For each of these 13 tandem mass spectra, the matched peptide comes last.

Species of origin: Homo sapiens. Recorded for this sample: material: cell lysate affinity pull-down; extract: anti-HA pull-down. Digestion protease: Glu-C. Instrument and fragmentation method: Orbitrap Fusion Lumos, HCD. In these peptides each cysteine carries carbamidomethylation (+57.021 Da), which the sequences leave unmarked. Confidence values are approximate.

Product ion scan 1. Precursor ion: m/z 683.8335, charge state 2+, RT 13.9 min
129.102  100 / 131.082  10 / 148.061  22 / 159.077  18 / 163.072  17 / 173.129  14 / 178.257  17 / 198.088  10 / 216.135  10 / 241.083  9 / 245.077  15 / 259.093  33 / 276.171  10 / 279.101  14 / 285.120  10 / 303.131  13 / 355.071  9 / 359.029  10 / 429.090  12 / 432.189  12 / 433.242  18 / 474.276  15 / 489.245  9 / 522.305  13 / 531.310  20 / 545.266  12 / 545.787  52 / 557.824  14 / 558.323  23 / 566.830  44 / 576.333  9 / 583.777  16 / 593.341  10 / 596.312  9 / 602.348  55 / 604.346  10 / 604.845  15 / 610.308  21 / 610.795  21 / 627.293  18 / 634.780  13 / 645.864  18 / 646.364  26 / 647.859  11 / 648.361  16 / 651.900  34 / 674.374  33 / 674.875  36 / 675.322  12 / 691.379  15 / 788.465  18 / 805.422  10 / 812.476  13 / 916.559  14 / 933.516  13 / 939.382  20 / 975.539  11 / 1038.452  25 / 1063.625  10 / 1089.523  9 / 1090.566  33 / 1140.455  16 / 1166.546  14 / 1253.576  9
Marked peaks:
- 148.061: y1 +E
- 939.382: y7
- 1038.452: y8 +V
- 1166.546: y9 +K
- 583.777: y9++
- 1253.576: y10 +S
- 627.293: y10++
- 812.476: b7
- 975.539: b8 +Y
- 1090.566: b9 +D
- 545.787: b9++
- 610.308: b10++ +E
- 259.093: y2-H2O
- 173.129: a2
- 675.322: precursor-NH3++
Peptide matches:
1. LSKVRNNYDEE (confidence 0.99)
Modifications: none | Cleavages seen: 8 of 10 | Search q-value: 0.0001 | Measured neutral mass: 1365.652 Da

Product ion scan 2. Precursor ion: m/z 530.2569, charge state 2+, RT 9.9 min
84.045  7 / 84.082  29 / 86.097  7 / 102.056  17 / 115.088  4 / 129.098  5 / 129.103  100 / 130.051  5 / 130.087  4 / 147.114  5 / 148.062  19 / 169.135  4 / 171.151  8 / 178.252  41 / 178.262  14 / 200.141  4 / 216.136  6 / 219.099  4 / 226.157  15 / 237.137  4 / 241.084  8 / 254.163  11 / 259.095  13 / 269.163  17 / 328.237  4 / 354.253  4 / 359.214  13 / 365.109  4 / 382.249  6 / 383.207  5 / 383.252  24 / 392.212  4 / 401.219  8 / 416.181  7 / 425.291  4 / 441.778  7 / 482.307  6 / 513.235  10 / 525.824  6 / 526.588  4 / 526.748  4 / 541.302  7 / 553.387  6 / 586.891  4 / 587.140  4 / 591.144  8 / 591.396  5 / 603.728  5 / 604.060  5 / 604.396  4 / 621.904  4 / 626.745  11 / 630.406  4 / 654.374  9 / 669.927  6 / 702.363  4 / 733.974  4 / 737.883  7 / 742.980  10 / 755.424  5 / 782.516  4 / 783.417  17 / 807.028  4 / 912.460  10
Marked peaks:
- 148.062: y1 +E
- 654.374: b6
- 783.417: b7 +E
- 392.212: b7++
- 912.460: b8 +E
- 130.051: y1-H2O
- 259.095: y2-H2O
- 383.207: b7-H2O++
- 171.151: a2
- 755.424: a7
- 84.045: immonium E-H2O
- 102.056: immonium E
Peptide matches:
1. VVRNANEEE (confidence 0.90)
Modifications: none | Cleavages seen: 3 of 8 | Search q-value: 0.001 | Measured neutral mass: 1058.499 Da

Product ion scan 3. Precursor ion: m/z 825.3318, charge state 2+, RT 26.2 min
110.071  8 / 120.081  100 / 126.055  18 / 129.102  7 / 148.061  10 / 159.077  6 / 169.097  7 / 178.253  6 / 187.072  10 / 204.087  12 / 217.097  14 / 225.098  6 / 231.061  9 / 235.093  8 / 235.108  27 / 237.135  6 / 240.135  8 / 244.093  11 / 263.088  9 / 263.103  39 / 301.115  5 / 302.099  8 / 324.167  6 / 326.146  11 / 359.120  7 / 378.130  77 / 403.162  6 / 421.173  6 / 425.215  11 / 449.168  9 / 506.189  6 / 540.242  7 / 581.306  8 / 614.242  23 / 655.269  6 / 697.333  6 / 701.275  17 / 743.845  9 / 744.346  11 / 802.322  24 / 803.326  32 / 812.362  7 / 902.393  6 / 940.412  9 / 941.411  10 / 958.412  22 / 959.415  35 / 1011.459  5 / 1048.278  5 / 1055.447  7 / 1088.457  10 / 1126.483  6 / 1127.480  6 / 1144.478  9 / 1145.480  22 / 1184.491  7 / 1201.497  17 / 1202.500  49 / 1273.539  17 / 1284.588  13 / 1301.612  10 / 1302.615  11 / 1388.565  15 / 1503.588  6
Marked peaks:
- 148.061: y1 +E
- 263.088: y2 +D
- 614.242: y5 +HVD
- 701.275: y6 +S
- 802.322: y7 +T
- 958.412: y9 +GV
- 1144.478: y11 +GE
- 1201.497: y12 +G
- 263.103: b2 +FD
- 378.130: b3 +D
- 449.168: b4 +A
- 506.189: b5 +G
- 235.108: a2
- 421.173: a4
- 159.077: int(DA-CO)
- 187.072: int(DA)
- 225.098: int(SH)
- 231.061: int(DD)
- 237.135: int(HV)
- 244.093: int(DAG)
- 301.115: int(DAGG)
- 302.099: int(DDA)
- 324.167: int(SHV)
- 326.146: int(TSH)
- 359.120: int(DDAG)
- 425.215: int(VTSH)
- 110.071: immonium H
- 120.081: immonium F
Peptide matches:
1. FDDAGGEGVTSHVDDE (confidence 0.99)
Modifications: none | Cleavages seen: 10 of 15 | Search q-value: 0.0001 | Measured neutral mass: 1648.649 Da

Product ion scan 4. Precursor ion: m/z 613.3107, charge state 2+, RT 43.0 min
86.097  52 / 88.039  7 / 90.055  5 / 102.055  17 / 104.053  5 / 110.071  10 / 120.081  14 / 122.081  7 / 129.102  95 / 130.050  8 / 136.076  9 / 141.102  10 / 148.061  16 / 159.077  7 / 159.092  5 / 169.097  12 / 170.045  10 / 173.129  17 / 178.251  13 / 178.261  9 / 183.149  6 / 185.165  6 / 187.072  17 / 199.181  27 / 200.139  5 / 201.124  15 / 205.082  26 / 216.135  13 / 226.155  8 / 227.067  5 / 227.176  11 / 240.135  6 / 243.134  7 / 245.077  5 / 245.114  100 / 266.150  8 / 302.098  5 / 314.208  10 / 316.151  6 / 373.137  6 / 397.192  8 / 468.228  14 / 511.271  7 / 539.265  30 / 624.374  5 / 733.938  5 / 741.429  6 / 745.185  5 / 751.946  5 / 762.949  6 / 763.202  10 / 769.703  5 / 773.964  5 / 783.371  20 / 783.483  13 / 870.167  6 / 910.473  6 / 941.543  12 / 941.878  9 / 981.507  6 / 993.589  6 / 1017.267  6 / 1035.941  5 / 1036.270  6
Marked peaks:
- 148.061: y1 +E
- 245.114: y2 +P
- 316.151: y3 +A
- 783.371: y8
- 201.124: b2 +SI
- 314.208: b3 +L
- 910.473: b9
- 981.507: b10 +A
- 130.050: y1-H2O
- 173.129: a2
- 240.135: int(AAP)
- 266.150: int(PPA)
- 397.192: int(PPAM)
- 468.228: int(PPAMA)
- 539.265: int(PPAMAA)
- 86.097: immonium L/I
- 102.055: immonium E
- 104.053: immonium M
Peptide matches:
1. SILEPPAMAAPE (confidence 0.99)
Modifications: none | Cleavages seen: 6 of 11 | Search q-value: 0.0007 | Measured neutral mass: 1224.607 Da

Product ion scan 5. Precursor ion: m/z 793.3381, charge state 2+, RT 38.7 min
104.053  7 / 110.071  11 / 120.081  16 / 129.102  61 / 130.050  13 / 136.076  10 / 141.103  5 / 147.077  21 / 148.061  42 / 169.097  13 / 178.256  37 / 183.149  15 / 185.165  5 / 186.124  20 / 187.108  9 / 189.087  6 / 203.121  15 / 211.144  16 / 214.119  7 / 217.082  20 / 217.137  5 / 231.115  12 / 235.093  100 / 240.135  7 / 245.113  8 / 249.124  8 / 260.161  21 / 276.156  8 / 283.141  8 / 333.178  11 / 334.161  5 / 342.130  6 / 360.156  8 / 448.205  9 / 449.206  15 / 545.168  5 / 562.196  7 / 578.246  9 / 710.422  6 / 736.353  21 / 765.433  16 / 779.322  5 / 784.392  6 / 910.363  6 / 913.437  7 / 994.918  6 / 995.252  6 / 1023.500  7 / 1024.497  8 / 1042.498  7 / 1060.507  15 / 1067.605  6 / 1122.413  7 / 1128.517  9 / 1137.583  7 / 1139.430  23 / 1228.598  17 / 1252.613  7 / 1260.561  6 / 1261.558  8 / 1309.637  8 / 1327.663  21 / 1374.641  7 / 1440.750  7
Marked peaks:
- 148.061: y1 +E
- 235.093: y2 +S
- 334.161: y3 +V
- 249.124: b2 +FT
- 449.206: b4 +EA
- 578.246: b5 +E
- 779.322: b7 +SN
- 910.363: b8 +M
- 1139.430: b10 +ND
- 130.050: y1-H2O
- 217.082: y2-H2O
- 231.115: b2-H2O
- 360.156: b3-H2O
- 1122.413: b10-NH3
- 104.053: immonium M
- 120.081: immonium F
Peptide matches:
1. FTEAESNMNDLVSE (confidence 0.99)
Modifications: none | Cleavages seen: 9 of 13 | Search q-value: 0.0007 | Measured neutral mass: 1584.662 Da

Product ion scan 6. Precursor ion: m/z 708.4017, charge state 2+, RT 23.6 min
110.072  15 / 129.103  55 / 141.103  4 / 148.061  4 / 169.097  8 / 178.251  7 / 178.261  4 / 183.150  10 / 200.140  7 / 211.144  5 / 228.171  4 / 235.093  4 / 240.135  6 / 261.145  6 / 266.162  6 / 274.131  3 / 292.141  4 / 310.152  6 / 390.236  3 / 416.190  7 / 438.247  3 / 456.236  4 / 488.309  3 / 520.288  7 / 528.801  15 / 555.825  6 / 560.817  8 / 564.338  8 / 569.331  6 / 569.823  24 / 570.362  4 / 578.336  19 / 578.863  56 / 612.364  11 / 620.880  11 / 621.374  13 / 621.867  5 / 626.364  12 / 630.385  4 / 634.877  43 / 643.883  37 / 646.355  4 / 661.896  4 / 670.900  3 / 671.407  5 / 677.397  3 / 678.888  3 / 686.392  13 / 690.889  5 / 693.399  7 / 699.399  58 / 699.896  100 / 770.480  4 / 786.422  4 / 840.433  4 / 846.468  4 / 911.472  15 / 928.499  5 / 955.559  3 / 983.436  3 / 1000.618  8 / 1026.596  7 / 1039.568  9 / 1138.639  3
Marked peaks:
- 148.061: y1 +E
- 261.145: y2 +L
- 488.309: y4 +KV
- 630.385: y6 +AA
- 1000.618: y9 +LTR
- 578.863: y10++ +R
- 416.190: b4
- 786.422: b7 +LTR
- 928.499: b9 +AA
- 528.801: b10++ +K
- 578.336: b11++ +V
- 634.877: b12++ +L
- 840.433: b8-NH3
- 911.472: b9-NH3
- 456.236: b9-NH3++
- 1039.568: b10-NH3
- 520.288: b10-NH3++
- 1138.639: b11-NH3
- 569.331: b11-H2O++
- 569.823: b11-NH3++
- 626.364: b12-NH3++
- 699.399: precursor-H2O++
- 699.896: precursor-NH3++
- 200.140: int(AK)
- 228.171: int(KV)
Peptide matches:
1. SGDRLTRAAKVLE (confidence 0.99)
Modifications: none | Cleavages seen: 7 of 12 | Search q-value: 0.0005 | Measured neutral mass: 1414.789 Da

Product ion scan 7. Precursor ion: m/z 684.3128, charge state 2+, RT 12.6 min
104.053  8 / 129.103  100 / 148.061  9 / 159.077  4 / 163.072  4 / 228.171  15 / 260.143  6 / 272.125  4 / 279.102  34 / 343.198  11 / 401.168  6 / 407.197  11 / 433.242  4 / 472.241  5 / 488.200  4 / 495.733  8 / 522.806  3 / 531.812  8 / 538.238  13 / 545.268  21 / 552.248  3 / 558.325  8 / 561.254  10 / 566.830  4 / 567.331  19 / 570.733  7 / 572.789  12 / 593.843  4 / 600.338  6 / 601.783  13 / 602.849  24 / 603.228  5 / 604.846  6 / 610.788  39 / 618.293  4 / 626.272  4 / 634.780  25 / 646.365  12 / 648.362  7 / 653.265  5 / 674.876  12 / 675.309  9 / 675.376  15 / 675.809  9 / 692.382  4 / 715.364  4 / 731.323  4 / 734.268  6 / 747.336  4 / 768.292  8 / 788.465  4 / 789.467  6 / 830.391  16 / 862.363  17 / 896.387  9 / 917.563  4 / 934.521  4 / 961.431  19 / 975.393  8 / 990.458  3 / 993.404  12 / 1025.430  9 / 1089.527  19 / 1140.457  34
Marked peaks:
- 148.061: y1 +E
- 279.102: y2 +M
- 407.197: y3 +K
- 538.238: y4 +M
- 653.265: y5 +D
- 768.292: y6 +D
- 896.387: y7 +K
- 1025.430: y8 +E
- 1140.457: y9 +D
- 570.733: y9++
- 634.780: y10++ +K
- 228.171: b2 +VK
- 343.198: b3 +D
- 472.241: b4 +E
- 600.338: b5 +K
- 715.364: b6 +D
- 830.391: b7 +D
- 961.431: b8 +M
- 1089.527: b9 +K
- 545.268: b9++
- 610.788: b10++ +M
- 626.272: y10-NH3++
- 601.783: b10-H2O++
- 675.309: precursor-H2O++
- 260.143: int(MK)
- 488.200: int(DEKD)
- 104.053: immonium M
- 675.809: precursor-H2O++ isotope
Peptide matches:
1. VKDEKDDMKME (confidence 0.99)
Modifications: none | Cleavages seen: 10 of 10 | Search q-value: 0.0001 | Measured neutral mass: 1366.611 Da

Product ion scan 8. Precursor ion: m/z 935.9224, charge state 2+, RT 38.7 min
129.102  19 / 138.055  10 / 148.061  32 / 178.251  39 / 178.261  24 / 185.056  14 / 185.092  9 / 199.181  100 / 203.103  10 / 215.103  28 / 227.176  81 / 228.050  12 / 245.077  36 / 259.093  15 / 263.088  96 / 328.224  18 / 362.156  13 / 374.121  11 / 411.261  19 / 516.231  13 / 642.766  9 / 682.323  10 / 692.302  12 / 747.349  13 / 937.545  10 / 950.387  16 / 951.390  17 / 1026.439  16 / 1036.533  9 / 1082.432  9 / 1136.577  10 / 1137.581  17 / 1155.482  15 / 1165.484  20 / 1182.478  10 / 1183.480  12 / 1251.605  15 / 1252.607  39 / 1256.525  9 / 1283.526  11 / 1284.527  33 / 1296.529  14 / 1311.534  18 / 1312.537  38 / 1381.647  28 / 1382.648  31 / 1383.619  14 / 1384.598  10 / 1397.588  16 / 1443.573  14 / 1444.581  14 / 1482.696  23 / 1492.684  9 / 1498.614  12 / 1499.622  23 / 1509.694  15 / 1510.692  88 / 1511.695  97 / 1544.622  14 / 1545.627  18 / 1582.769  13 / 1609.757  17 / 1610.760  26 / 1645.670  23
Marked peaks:
- 148.061: y1 +E
- 263.088: y2 +D
- 362.156: y3 +V
- 1311.534: y11
- 227.176: b2 +LL
- 328.224: b3 +T
- 1136.577: b10
- 1251.605: b11 +D
- 1509.694: b13 +EE
- 245.077: y2-H2O
- 411.261: b4-H2O
- 199.181: a2
- 374.121: int(DEE)
Peptide matches:
1. LLTTMGDRFTDEEVDE (confidence 0.99)
Modifications: none | Cleavages seen: 8 of 15 | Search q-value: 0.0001 | Measured neutral mass: 1869.830 Da

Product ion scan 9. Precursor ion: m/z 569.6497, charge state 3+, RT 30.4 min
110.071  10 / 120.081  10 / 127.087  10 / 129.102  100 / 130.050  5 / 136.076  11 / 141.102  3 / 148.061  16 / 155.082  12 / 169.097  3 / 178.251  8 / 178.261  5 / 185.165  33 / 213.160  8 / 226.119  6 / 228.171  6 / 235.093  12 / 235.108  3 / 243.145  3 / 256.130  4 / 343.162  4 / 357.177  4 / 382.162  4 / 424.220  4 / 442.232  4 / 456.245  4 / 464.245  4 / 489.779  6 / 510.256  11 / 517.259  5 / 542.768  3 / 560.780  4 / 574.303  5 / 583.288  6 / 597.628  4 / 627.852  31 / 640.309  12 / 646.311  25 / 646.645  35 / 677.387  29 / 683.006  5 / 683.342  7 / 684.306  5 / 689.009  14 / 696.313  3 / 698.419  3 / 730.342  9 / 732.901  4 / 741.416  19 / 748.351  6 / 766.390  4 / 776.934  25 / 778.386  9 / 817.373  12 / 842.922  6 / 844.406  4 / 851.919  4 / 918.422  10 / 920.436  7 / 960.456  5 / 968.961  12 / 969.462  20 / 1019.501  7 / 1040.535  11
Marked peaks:
- 148.061: y1 +E
- 489.779: y9++
- 627.852: y11++ +YL
- 677.387: y12++ +V
- 741.416: y13++ +Q
- 776.934: y14++ +A
- 155.082: b2 +GP
- 226.119: b3 +A
- 130.050: y1-H2O
- 732.901: y13-NH3++
- 127.087: a2
- 136.076: immonium Y
Peptide matches:
1. GPAQVYLPGRGPPLRE (confidence 0.90)
Modifications: none | Cleavages seen: 6 of 15 | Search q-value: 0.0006 | Measured neutral mass: 1705.927 Da

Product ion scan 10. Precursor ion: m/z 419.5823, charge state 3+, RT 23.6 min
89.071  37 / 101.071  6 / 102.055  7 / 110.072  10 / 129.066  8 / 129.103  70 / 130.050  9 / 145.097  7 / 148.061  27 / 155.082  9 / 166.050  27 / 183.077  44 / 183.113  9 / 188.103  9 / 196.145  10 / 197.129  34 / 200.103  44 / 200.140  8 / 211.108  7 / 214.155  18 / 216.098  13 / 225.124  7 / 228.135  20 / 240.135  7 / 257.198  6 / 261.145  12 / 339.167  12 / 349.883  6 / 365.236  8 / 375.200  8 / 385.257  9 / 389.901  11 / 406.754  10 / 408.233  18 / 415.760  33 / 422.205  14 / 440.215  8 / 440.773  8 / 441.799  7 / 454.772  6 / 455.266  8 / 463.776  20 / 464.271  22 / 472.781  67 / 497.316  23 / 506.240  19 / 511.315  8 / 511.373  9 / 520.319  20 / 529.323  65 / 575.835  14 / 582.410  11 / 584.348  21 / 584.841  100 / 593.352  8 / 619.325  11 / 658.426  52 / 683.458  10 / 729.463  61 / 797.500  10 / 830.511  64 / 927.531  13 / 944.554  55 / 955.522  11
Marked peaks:
- 148.061: y1 +E
- 261.145: y2 +L
- 658.426: y5 +KRL
- 729.463: y6 +A
- 365.236: y6++
- 830.511: y7 +T
- 415.760: y7++
- 944.554: y8 +N
- 472.781: y8++
- 529.323: y9++ +I
- 593.352: y10++ +Q
- 200.103: b2 +AQ
- 130.050: y1-H2O
- 406.754: y7-H2O++
- 927.531: y8-NH3
- 463.776: y8-H2O++
- 464.271: y8-NH3++
- 520.319: y9-H2O++
- 584.348: y10-H2O++
- 584.841: y10-NH3++
- 183.077: b2-NH3
- 188.103: int(NT-CO)
- 200.140: int(AK)
- 216.098: int(NT)
- 228.135: int(IN)
- 511.373: int(KRLL)
- 101.071: immonium Q
- 102.055: immonium E
Peptide matches:
1. AQINTAKRLLE (confidence 0.99)
Modifications: none | Cleavages seen: 8 of 10 | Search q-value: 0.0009 | Measured neutral mass: 1255.725 Da

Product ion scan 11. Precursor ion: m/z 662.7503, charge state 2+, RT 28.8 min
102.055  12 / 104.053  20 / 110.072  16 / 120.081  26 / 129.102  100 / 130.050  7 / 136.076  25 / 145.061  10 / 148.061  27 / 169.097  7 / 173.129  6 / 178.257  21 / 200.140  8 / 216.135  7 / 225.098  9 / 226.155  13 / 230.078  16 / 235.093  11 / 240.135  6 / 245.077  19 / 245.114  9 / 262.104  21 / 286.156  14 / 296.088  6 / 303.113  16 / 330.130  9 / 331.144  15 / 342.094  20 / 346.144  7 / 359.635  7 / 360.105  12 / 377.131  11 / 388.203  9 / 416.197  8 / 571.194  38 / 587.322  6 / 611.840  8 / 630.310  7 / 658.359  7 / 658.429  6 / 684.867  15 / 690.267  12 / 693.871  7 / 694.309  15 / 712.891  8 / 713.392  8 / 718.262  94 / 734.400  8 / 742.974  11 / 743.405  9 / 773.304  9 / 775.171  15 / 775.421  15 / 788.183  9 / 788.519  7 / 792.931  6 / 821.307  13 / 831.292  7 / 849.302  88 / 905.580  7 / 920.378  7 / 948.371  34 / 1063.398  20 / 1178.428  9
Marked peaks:
- 148.061: y1 +E
- 262.104: y2 +N
- 377.131: y3 +D
- 225.098: b2 +HS
- 571.194: b5 +DCA
- 718.262: b6 +F
- 359.635: b6++
- 849.302: b7 +M
- 948.371: b8 +V
- 1063.398: b9 +D
- 130.050: y1-H2O
- 245.077: y2-NH3
- 360.105: y3-NH3
- 831.292: b7-H2O
- 690.267: a6
- 821.307: a7
- 920.378: a8
- 230.078: int(DN)
- 346.144: int(MVD)
- 102.055: immonium E
- 104.053: immonium M
- 110.072: immonium H
- 120.081: immonium F
Peptide matches:
1. HSDCAFMVDNE (confidence 0.99)
Modifications: only the fixed ones | Cleavages seen: 7 of 10 | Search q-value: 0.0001 | Measured neutral mass: 1323.486 Da

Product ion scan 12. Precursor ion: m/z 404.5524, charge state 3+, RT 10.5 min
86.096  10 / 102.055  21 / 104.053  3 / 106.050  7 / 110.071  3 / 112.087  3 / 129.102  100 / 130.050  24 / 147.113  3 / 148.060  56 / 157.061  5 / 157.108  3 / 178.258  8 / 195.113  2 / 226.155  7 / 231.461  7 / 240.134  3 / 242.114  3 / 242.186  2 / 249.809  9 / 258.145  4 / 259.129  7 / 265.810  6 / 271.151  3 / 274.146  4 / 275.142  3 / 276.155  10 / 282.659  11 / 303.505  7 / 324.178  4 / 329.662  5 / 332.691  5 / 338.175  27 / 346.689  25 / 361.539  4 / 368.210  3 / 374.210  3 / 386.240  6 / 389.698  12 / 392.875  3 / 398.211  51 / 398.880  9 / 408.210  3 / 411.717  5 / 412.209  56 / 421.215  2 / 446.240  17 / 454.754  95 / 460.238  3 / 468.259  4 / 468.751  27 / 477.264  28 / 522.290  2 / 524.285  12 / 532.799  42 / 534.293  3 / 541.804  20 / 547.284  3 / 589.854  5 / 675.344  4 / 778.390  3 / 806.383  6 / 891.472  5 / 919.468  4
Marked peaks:
- 148.060: y1 +E
- 276.155: y2 +K
- 271.151: b2 +RN
- 408.210: b3 +H
- 282.659: b4++ +R
- 346.689: b5++ +Q
- 412.209: b6++ +M
- 468.751: b7++ +I
- 532.799: b8++ +K
- 130.050: y1-H2O
- 258.145: y2-H2O
- 259.129: y2-NH3
- 547.284: b4-NH3
- 274.146: b4-NH3++
- 675.344: b5-NH3
- 338.175: b5-NH3++
- 806.383: b6-NH3
- 919.468: b7-NH3
- 460.238: b7-NH3++
- 524.285: b8-NH3++
- 398.880: precursor-NH3+++
- 242.186: int(IK)
- 86.096: immonium L/I
- 102.055: immonium E
- 104.053: immonium M
- 110.071: immonium H
- 112.087: immonium R-NH3
Peptide matches:
1. RNHRQMIKE (confidence 0.99)
Modifications: none | Cleavages seen: 7 of 8 | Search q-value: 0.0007 | Measured neutral mass: 1210.635 Da

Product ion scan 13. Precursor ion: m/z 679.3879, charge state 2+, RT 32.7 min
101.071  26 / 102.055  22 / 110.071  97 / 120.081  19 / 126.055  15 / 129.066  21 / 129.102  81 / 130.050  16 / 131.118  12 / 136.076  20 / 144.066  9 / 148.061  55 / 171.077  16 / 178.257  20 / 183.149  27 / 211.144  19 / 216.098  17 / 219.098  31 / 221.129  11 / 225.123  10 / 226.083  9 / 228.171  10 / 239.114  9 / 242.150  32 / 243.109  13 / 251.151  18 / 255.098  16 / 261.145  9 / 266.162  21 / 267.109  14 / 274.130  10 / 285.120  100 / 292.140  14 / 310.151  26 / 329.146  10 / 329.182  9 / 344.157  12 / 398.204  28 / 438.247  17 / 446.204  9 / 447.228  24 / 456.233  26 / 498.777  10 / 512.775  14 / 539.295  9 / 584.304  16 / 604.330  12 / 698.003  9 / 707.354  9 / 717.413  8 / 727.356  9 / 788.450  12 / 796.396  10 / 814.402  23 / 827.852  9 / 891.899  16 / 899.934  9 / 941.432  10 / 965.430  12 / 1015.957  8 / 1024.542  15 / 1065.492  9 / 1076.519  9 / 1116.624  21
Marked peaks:
- 148.061: y1 +E
- 261.145: y2 +L
- 604.330: y5 +KQS
- 717.413: y6 +L
- 788.450: y7 +A
- 1116.624: y10 +SQL
- 242.150: b2 +LQ
- 329.182: b3 +S
- 130.050: y1-H2O
- 225.123: b2-NH3
- 101.071: immonium Q
- 102.055: immonium E
Peptide matches:
1. LQSQLALKQSLE (confidence 0.90)
Modifications: none | Cleavages seen: 7 of 11 | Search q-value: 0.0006 | Measured neutral mass: 1356.761 Da